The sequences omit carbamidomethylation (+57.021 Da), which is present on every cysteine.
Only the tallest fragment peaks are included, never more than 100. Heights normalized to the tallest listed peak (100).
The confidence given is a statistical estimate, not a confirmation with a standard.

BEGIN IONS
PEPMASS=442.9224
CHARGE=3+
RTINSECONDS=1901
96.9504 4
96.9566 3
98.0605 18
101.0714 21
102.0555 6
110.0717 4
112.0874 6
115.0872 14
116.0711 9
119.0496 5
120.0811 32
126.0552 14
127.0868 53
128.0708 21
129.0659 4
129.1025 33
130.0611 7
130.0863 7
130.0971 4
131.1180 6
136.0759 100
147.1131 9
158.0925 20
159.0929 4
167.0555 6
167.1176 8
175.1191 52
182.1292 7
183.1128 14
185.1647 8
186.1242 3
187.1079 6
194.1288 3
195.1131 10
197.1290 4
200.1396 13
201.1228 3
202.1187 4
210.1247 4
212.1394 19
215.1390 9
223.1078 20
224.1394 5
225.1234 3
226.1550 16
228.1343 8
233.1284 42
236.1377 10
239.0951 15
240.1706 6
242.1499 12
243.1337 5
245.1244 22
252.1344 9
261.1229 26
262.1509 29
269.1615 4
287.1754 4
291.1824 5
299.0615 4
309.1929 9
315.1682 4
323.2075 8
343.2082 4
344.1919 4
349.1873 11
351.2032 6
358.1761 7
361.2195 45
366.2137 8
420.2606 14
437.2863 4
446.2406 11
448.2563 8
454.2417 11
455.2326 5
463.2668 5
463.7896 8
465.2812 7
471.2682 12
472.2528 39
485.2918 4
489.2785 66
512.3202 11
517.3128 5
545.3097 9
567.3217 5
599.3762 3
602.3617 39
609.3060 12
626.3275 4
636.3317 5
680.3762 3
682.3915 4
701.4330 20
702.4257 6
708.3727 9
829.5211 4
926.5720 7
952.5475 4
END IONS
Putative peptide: YPPPK(carb)VIQVSR (prob. 50%) or (carb)-YPPPKVIQVSR (prob. 40%)
Observed mass: 1325.745 Da
Fragment annotation, taking the likeliest candidate: 175.1191 (y1); 262.1509 (y2); 361.2195 (y3); 489.2785 (y4); 602.3617 (y5); 701.4330 (y6); 485.2918 (y8^2+); 261.1229 (b2); 358.1761 (b3); 455.2326 (b4); 626.3275 (b5); 158.0925 (y1-17); 245.1244 (y2-17); 343.2082 (y3-18); 344.1919 (y3-17); 471.2682 (y4-18); 472.2528 (y4-17); 236.1377 (y4-18^2+); 609.3060 (b5-17); 708.3727 (b6-17); 233.1284 (a2); 167.1176 (PP-28 internal); 187.1079 (VS internal); 195.1131 (PP internal); 200.1396 (QV-28 internal); 228.1343 (QV internal); 242.1499 (IQ internal); 269.1615 (PK(carb) internal); 315.1682 (QVS internal); 366.2137 (PPK(carb) internal); 463.2668 (PPPK(carb) internal); 465.2812 (PPK(carb)V internal); 512.3202 (K(carb)VIQ internal); 101.0714 (imm. Q); 112.0874 (imm. R-17); 136.0759 (imm. Y)

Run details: Enzyme: trypsin. Fragmentation: HCD.